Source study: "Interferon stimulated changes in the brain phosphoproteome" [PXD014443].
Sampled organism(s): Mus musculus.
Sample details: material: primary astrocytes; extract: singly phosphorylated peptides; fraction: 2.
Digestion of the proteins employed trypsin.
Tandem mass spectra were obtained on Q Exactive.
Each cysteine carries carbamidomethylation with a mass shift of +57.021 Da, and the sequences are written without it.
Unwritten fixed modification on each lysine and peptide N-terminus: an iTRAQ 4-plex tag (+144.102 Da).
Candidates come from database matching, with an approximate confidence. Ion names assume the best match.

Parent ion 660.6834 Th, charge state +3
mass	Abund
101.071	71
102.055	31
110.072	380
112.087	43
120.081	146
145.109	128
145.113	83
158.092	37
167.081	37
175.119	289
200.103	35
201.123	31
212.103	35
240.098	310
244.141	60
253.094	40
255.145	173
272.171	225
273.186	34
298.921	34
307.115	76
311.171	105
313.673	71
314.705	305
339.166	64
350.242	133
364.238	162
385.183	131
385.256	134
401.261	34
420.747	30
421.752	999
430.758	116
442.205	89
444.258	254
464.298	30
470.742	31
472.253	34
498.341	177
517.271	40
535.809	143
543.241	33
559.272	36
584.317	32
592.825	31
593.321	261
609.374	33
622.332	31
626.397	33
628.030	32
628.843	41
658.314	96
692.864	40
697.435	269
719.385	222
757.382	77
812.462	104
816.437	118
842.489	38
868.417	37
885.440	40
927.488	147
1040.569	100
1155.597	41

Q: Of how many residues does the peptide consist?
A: Residues: 14.

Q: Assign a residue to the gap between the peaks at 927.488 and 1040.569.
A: A residue mass of 113.084, that of leucine or isoleucine (L/I), matches the observed gap of 113.081.

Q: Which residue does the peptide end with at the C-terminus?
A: R = arginine.

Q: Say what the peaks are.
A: 101.071 = imm Q; 112.087 = imm R-NH3; 145.109 = cleaved tag; 158.092 = y1-NH3; 175.119 = y1; 200.103 = internal AQ; 255.145 = y2-NH3; 272.171 = y2; 273.186 = b2++; 314.705 = b3-H3PO4++; 364.238 = b4-H3PO4++; 385.256 = y3; 421.752 = b5-H3PO4++; 470.742 = b5++; 498.341 = y4; 535.809 = b7-H3PO4++; 593.321 = b8-H3PO4++; 609.374 = y5-NH3; 626.397 = y5; 628.030 = p-H3PO4+++; 628.843 = b9-H3PO4++; 692.864 = b10-H3PO4++; 697.435 = y6; 812.462 = y7; 842.489 = b5-H3PO4; 927.488 = y8; 1040.569 = y9; 1155.597 = y10

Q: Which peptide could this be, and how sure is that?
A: QKT(+79.97)VDIDDAQILPR
Match probability: 99%

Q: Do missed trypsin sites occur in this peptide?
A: No cut occurred after K2, so the count is 1.